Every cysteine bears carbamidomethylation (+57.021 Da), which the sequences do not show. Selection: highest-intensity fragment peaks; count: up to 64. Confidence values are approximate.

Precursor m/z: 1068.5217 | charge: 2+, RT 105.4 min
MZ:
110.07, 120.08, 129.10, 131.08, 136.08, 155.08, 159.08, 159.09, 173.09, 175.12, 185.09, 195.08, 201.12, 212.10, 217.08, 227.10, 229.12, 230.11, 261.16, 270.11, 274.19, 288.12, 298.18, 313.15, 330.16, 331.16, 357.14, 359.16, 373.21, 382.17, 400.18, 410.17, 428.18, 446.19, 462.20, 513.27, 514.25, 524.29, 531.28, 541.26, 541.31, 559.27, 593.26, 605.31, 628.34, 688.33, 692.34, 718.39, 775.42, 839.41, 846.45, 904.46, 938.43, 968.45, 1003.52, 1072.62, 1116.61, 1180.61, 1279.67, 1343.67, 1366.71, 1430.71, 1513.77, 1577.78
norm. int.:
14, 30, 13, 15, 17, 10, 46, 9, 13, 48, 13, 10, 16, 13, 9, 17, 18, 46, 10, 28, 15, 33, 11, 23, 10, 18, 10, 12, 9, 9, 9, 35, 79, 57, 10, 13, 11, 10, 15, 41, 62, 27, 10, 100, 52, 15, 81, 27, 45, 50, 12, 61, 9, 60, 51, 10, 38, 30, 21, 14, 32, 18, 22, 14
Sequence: SAATDIFSYLVEFSPSM(+15.99)VR, probability 0.99
Molecular formula: C96H146N22O31S
Bond coverage: 14 of 18
Source protein: Serine/threonine-protein phosphatase 4 regulatory subunit 3B (PPP4R3B, Q5MIZ7)
Residues: 381-399
Stretches of unproven order: S1-A2, L10-V11, P15-M17
Peak identities: immonium F at 120.08, a2 at 131.08, immonium Y at 136.08, int. AT-H2O at 155.08, b2 at 159.08, int. AT at 173.09, y1 at 175.12, int. SP at 185.09, int. DI-CO at 201.12, b3-H2O at 212.10, int. TD at 217.08, int. DI at 229.12, b3 at 230.11, int. IF at 261.16, int. ATD-H2O at 270.11, y2 at 274.19, int. ATD at 288.12, b4-H2O at 313.15, int. TDI at 330.16, b4 at 331.16, int. AATD at 359.16, b5-H2O at 428.18, b5 at 446.19, a6 at 531.28, b6-H2O at 541.26, y5-CH4SO at 541.31, b6 at 559.27, y5 at 605.31, y6-CH4SO at 628.34, b7-H2O at 688.33, y6 at 692.34, y7-CH4SO at 775.42, y7 at 839.41, y8-CH4SO at 904.46, b9-H2O at 938.43, y8 at 968.45, y9-CH4SO at 1003.52, y10-CH4SO at 1116.61, y10 at 1180.61, y11-CH4SO at 1279.67, y11 at 1343.67, y12-CH4SO at 1366.71, y12 at 1430.71, y13-CH4SO at 1513.77, y13 at 1577.78

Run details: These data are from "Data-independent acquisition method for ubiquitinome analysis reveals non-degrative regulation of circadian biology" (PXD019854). The sample was sourced from Homo sapiens. Recorded for this sample: strain: U2OS; material: cells; treatment: MG132 (proteasome inhibitor); dose: 10 µM; time: 4 h; medium: DMEM with 10% fetal bovine serum; extract: diGly (K-ε-GG) antibody enrichment; fraction: pool P1. Proteolytic enzyme: trypsin. Instrument = Q Exactive; fragmentation = HCD.